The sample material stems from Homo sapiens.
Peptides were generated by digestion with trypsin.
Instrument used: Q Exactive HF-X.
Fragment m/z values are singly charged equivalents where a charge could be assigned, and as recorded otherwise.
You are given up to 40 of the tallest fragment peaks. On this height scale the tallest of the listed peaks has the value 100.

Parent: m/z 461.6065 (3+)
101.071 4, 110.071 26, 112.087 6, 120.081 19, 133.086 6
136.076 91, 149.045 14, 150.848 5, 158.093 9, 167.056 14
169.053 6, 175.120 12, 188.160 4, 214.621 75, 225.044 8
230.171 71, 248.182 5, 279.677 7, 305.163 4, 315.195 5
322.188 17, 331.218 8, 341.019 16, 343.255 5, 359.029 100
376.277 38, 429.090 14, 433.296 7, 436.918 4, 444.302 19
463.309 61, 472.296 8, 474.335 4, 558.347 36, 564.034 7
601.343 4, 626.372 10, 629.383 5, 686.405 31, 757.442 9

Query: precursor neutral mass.
1381.798 Da, from (m/z − 1.00728) × 3.

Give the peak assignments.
{"imm. Y": 136.076, "tag ion": 230.171, "b1": 331.218, "y1": 376.277, "b2": 444.302, "y2": 463.309, "b3": 558.347, "y3": 626.372, "b4": 629.383, "b5": 686.405, "b6": 757.442}

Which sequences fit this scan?
[TMT6plex]-TLNAGAYSK[TMT6plex] (prob. 99%)

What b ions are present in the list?
b1, b2, b3, b4, b5 and b6.

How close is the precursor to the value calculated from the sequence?
theoretical_mz=461.6063; error=+0.4 ppm.

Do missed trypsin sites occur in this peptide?
None were missed.

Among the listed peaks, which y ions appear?
y1, y2 and y3.